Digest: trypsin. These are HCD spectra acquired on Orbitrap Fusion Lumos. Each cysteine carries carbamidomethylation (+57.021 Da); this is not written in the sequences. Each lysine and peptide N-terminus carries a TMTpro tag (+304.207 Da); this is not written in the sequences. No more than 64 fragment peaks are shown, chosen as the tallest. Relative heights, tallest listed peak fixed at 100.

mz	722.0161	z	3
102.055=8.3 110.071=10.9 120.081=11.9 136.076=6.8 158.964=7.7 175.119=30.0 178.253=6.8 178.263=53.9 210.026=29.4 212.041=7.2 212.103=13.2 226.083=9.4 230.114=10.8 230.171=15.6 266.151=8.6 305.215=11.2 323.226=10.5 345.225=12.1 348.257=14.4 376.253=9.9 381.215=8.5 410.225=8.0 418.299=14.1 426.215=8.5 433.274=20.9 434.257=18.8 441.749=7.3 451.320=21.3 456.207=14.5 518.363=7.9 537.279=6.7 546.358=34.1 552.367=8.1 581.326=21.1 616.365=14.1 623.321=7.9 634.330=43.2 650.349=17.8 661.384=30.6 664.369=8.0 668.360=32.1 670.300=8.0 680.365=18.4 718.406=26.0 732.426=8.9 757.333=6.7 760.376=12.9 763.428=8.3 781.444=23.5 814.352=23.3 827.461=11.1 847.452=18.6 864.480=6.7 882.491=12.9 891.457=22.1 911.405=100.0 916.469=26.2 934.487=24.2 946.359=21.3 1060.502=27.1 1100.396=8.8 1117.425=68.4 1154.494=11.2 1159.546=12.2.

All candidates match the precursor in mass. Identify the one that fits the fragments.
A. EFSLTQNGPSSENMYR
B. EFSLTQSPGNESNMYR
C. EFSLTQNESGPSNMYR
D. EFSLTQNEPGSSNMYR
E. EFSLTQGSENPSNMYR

(D)
A count of matched b and y ions gives 7 for A, 8 for B, 10 for C, 12 for D and 8 for E.

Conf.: 99%
Fragment ions:
102.055 imm E
120.081 imm F
136.076 imm Y
175.119 y1+
305.215 whole tag
434.257 b1+
456.207 y8++
581.326 b2+
650.349 b3-H2O+
668.360 b3+
670.300 y5+
757.333 y6+
763.428 b4-H2O+
781.444 b4+
814.352 y7+
864.480 b5-H2O+
882.491 b5+
911.405 y8+
1154.494 y10+